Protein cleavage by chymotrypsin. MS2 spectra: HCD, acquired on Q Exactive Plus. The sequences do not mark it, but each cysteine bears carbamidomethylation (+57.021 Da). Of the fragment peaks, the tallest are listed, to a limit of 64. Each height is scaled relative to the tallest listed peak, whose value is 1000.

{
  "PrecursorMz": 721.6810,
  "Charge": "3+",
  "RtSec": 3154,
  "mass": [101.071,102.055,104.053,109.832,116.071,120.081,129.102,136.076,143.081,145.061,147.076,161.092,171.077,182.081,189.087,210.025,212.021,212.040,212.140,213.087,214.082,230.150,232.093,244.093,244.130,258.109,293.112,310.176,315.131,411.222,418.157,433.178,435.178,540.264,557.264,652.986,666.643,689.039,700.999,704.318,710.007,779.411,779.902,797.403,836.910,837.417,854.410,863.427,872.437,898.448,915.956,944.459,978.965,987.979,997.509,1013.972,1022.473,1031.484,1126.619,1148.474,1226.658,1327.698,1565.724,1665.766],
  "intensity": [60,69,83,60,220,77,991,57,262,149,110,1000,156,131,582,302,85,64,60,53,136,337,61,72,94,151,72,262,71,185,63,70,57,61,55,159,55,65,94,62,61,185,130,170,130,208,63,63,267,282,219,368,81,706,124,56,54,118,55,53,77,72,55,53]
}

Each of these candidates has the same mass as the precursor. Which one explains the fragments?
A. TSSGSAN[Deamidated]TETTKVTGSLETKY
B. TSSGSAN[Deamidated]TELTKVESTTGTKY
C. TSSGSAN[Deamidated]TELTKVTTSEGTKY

A (TSSGSAN[Deamidated]TETTKVTGSLETKY).

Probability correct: 95%
Identified fragments: 102.055 [imm. E]; 136.076 [imm. Y]; 145.061 [internal SG]; 147.076 [y2-NH3++]; 161.092 [a2]; 171.077 [b2-H2O]; 182.081 [y1]; 189.087 [b2]; 212.140 [internal TK-H2O]; 214.082 [internal SSG-H2O]; 230.150 [internal TK]; 232.093 [internal SSG]; 258.109 [b3-H2O]; 310.176 [y2]; 315.131 [b4-H2O]; 411.222 [y3]; 540.264 [y4]; 779.411 [y14++]; 797.403 [y7]; 836.910 [y15++]; 837.417 [y15++ 13C]; 863.427 [y16-H2O++]; 872.437 [y16++]; 898.448 [y8]; 915.956 [y17++]; 944.459 [y18++]; 978.965 [y19-H2O++]; 987.979 [y19++]; 997.509 [y9]; 1022.473 [y20-H2O++]; 1031.484 [y20++]; 1226.658 [y11]; 1327.698 [y12]